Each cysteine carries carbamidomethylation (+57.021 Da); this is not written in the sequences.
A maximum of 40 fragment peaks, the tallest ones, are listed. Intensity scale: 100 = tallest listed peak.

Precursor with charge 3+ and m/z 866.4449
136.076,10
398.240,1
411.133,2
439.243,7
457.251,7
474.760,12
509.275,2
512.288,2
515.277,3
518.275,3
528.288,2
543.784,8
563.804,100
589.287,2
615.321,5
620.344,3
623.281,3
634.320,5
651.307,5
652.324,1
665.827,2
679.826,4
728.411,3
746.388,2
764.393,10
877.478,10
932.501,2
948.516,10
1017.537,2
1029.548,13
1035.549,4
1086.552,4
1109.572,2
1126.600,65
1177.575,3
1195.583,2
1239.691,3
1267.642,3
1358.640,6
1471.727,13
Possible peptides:
- EHAEALLLASCYLPPGFLSAPGQR, probability 98%
Modified residues: only the fixed ones; Precursor mass error: +0.8 ppm; Share of listed intensity explained: 92%; Backbone bonds with an ion: 14 of 23
Annotation:
- 457.251: y4
- 528.288: y5
- 615.321: y6
- 728.411: y7
- 932.501: y9
- 1029.548: y10
- 515.277: y10²⁺
- 1126.600: y11
- 563.804: y11²⁺
- 1239.691: y12
- 620.344: y12²⁺
- 651.307: b6
- 764.393: b7
- 877.478: b8
- 439.243: b8²⁺
- 948.516: b9
- 474.760: b9²⁺
- 1035.549: b10
- 518.275: b10²⁺
- 1195.583: b11
- 1358.640: b12
- 679.826: b12²⁺
- 1471.727: b13
- 1109.572: y11-NH3
- 746.388: b7-H2O
- 1017.537: b10-H2O
- 509.275: b10-H2O²⁺
- 1177.575: b11-H2O
- 589.287: b11-H2O²⁺
- 411.133: int SCY
- 512.288: int PPGFL
- 136.076: imm Y

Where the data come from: Conditions of this sample: run type: standard. Precursor fragmentation: HCD. No biological sample was used; the peptides were synthesised.